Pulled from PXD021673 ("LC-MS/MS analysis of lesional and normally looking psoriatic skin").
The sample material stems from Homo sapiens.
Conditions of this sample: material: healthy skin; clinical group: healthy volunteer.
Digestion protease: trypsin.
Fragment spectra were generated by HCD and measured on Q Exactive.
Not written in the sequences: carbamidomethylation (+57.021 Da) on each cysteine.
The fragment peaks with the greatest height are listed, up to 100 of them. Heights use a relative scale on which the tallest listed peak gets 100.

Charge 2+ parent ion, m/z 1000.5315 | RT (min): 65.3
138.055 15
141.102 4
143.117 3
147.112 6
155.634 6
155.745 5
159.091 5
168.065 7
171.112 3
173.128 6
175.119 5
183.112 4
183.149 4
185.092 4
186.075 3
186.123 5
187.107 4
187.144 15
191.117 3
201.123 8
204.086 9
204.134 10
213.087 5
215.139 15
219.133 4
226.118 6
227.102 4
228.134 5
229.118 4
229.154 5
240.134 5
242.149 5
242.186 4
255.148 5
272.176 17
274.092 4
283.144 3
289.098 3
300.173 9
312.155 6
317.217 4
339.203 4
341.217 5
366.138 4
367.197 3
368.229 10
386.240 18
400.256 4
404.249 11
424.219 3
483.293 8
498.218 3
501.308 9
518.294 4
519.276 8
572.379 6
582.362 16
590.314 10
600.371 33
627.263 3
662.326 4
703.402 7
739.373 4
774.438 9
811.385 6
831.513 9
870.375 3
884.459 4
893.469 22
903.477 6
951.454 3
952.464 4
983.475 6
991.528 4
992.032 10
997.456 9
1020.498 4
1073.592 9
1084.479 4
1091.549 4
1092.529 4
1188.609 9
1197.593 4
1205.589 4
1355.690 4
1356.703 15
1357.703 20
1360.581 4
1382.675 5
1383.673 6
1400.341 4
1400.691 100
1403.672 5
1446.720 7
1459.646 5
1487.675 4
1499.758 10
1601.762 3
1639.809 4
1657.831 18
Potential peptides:
1. TLKGTVPDDAVEALADSLGK	99%
Formula: C86H146N22O32
Precursor mass error: +0.5 ppm
Matched intensity: 59%
Cleavages seen: 16 of 19
Protein match: Calpastatin (CAST, P20810)
Position in protein: 424-443
Taxon: Homo sapiens
Residues the ladder does not order: T1-L2, P7-D8, A10-V11
Ion assignments:
y14 1400.69
b6 600.37
y18^2 893.47
y17 1657.83
y4-18 386.24
b6-18 582.36
a2 187.14
b2 215.14
y4 404.25
y6 590.31
y15 1499.76
y2 204.13
precursor-17^2 992.03
b5 501.31
y8 774.44
y11 1073.59
y12 1188.61
b5-18 483.29
y5 519.28
internal TV 201.12
y7 703.40
y9 903.48
y1 147.11
y14-17 1383.67
internal VPD 312.16
a6 572.38
internal TV-28 173.13
y2-18 186.12
internal PD 213.09
y14-18 1382.68
precursor-18^2 991.53
internal TV-18 183.11
y2-17 187.11
y3 317.22
internal LK 242.19
b4 400.26
internal PD-28 185.09
internal VE 229.12
y18-18^2 884.46
y17-18 1639.81
internal AV 171.11
internal AV-28 143.12
internal PDDAV 498.22
internal PDDAVE 627.26